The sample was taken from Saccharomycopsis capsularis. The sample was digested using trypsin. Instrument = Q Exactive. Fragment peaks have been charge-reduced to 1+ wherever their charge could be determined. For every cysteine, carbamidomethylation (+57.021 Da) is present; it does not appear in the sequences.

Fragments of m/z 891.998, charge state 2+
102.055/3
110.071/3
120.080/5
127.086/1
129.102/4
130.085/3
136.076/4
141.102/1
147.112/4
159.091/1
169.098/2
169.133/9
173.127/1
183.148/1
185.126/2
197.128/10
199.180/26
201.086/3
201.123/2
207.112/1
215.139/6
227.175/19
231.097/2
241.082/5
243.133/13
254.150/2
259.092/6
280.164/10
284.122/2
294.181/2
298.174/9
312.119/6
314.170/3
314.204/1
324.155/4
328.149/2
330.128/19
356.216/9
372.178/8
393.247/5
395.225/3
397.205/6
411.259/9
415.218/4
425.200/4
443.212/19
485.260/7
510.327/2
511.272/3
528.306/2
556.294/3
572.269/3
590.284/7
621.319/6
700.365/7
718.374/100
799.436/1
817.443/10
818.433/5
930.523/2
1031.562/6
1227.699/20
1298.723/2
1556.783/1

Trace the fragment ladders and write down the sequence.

The neutral mass of the precursor (m/z 891.998, 2+) is 1781.981 Da.

Reading from the C-terminal end, the y series starts at water plus a proton (19.018):
y1 147.112: +128.094 = K
y2 294.181: +147.069 = F
y3 395.225: +101.044 = T
y5 621.319: +226.094 = perhaps E + P (order unknown)
y6 718.374: +97.055 = P
y7 817.443: +99.069 = V
y8 930.523: +113.080 = L/I
y9 1031.562: +101.039 = T
y11 1227.699: +196.137 = perhaps P + V (order unknown)
y12 1298.723: +71.024 = A
Last y -> MH+ (whole peptide): 484.27 = residues left unassigned

b series read N-terminus first; origin at a proton (1.007):
b2 227.175: +226.168 = a gap consistent with L/I + L/I
b3 356.216: +129.041 = E
b4 485.260: +129.044 = E
b5 556.294: +71.034 = A

Reading, N- to C-terminus: [gap 226.168]EEA[gap 196.137]TLVP[gap 226.094]TFK (unresolved stretches are given as masses). Leu and Ile weigh the same, so both are written L.

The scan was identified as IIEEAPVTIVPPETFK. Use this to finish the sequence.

226.168 = II (calculated 226.168)
196.137 = PV (calculated 196.121)
226.094 = PE (calculated 226.095)
Its calculated mass is 1781.982 Da, and the precursor gives 1781.981.

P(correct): 99%
Ions assigned: [(102.055, "imm. E"), (120.080, "imm. F"), (129.102, "y1-H2O"), (130.085, "y1-NH3"), (141.102, "internal-AP-CO"), (147.112, "y1"), (169.098, "internal-AP"), (169.133, "internal-PV-CO"), (173.127, "internal-VT-CO"), (197.128, "internal-PV"), (199.180, "a2"), (201.086, "internal-EA"), (201.123, "internal-VT"), (215.139, "internal-TI"), (227.175, "b2"), (231.097, "internal-ET"), (241.082, "internal-EE-H2O"), (243.133, "internal-IE"), (259.092, "internal-EE"), (280.164, "internal-PVT-H2O"), (294.181, "y2"), (298.174, "internal-PVT"), (312.119, "internal-EEA-H2O"), (314.204, "internal-VTI"), (324.155, "internal-PPE"), (328.149, "internal-PET"), (330.128, "internal-EEA"), (356.216, "b3"), (372.178, "internal-IEE"), (395.225, "y3"), (397.205, "internal-EAPV"), (411.259, "internal-PVTI"), (425.200, "internal-PPET"), (443.212, "internal-IEEA"), (485.260, "b4"), (510.327, "internal-PVTIV"), (556.294, "b5"), (572.269, "internal-PPETF"), (621.319, "y5"), (700.365, "y6-H2O"), (718.374, "y6"), (799.436, "y7-H2O"), (817.443, "y7"), (930.523, "y8"), (1031.562, "y9"), (1227.699, "y11"), (1298.723, "y12")]